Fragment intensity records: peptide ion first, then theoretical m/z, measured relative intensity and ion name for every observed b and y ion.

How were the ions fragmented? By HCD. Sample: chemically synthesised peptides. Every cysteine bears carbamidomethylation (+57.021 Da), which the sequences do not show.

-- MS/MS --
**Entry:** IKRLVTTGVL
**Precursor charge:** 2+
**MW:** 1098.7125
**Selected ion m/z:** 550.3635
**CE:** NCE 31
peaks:
132.102=290 y1
231.170=130 y2
288.192=40 y3
398.287=50 b3
435.282=420 b8^2
484.816=629 b9^2
493.821=50 y9^2
511.371=30 b4
610.440=220 b5
711.488=60 b6
812.535=100 b7
858.541=90 y8
869.557=999 b8
968.625=480 b9
986.636=40 y9

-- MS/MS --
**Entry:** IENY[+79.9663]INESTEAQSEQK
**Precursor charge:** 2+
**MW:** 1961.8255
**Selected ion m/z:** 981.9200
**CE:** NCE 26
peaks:
147.113=50 y1
243.134=50 b2
275.171=70 y2
357.177=90 b3
491.246=350 y4
600.207=659 b4
619.305=150 y5
690.342=360 y6
713.291=380 b5
819.384=280 y7
827.333=70 b6
860.857=340 y14^2
920.432=310 y8
925.378=90 y15^2
956.376=240 b7
1007.464=809 y9
1043.408=70 b8
1136.507=380 y10
1250.550=999 y11
1363.634=400 y12

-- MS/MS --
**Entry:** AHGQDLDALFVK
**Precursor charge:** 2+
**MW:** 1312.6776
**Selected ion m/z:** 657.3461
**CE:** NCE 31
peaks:
147.113=210 y1
209.103=999 b2
246.181=230 y2
266.125=150 b3
369.164=20 b7^2
393.250=200 y3
394.183=40 b4
404.683=40 b8^2
461.225=30 b9^2
506.334=70 y4
509.210=60 b5
577.371=160 y5
621.828=420 y11^2
692.398=60 y6
737.321=120 b7
805.482=80 y7
808.358=230 b8
920.509=100 y8
921.442=320 b9
1048.567=60 y9
1068.511=180 b10
1105.589=679 y10
1167.579=40 b11

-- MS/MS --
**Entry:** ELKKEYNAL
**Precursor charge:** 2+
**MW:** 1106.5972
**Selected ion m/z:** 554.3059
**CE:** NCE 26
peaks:
132.102=666 y1
203.139=781 y2
243.134=423 b2
433.243=359 y7^2
453.240=205 b7^2
480.245=999 y4
488.759=615 b8^2
489.785=845 y8^2
737.383=525 y6
865.478=704 y7
905.473=256 b7

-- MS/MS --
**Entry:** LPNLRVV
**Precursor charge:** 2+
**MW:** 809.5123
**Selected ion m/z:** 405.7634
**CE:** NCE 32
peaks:
118.086=40 y1
211.144=30 b2
217.155=20 y2
325.187=20 b3
349.221=729 y6^2
373.256=70 y3
486.340=260 y4
600.383=999 y5
697.436=619 y6

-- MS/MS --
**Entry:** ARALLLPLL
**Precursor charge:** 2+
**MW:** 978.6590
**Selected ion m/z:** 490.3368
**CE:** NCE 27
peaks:
132.102=70 y1
245.186=30 y2
319.721=50 b6^2
342.239=240 y3
368.247=170 b7^2
455.323=20 y4
525.351=110 b5
638.435=999 b6
735.488=10 b7
848.572=170 b8

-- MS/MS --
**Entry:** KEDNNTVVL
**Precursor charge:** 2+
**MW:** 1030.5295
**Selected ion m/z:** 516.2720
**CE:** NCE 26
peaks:
132.102=240 y1
231.170=500 y2
351.656=240 b6^2
401.190=110 b7^2
450.725=10 b8^2
601.258=40 b5
702.305=290 b6
801.374=999 b7
900.442=350 b8

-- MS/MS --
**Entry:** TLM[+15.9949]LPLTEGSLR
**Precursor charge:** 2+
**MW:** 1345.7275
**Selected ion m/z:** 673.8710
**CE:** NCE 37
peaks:
175.119=80 y1
215.139=120 b2
288.203=10 y2
362.174=200 b3
432.257=140 y4
436.745=40 y8^2
561.299=40 y5
662.347=120 y6
775.431=70 y7
872.484=999 y8
985.568=190 y9
1132.603=30 y10